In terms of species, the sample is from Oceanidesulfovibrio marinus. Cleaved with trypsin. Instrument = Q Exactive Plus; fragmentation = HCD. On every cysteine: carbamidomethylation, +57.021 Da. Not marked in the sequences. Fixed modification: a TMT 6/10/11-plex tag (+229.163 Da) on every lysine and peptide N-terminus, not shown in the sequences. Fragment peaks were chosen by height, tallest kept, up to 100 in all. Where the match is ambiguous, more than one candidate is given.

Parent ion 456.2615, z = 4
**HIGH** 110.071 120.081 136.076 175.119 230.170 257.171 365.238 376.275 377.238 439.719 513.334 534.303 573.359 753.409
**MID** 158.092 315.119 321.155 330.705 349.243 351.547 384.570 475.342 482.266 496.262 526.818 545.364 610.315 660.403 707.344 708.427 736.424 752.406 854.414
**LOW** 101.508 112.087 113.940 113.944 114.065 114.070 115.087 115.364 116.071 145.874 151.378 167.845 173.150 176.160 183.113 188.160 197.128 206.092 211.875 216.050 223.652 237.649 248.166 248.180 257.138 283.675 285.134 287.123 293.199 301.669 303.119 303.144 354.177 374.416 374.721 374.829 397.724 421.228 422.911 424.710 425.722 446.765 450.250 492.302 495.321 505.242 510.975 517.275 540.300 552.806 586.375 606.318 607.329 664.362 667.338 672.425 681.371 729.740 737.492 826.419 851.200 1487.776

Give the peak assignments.
| m/z | ion |
|---|---|
| 376.275 | y1 |
| 475.342 | y2 |
| 610.315 | b3 |
| 667.338 | b4 |
| 439.719 | b6(2+) |
| 496.262 | b7(2+) |
| 552.806 | b8(2+) |
| 586.375 | y3-17 |
| 110.071 | imm(H) |
| 230.170 | cleaved tag |

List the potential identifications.
1. NEHGPNLLDQVK, probability 0.99

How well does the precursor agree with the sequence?
A theoretical m/z of 456.2610 puts the error at +1.0 ppm.

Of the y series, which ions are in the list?
y1 and y2.

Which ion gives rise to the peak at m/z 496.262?
Identity of m/z 496.262: b7(2+) - the first 7 residues (NEHGPNL), charge 2+.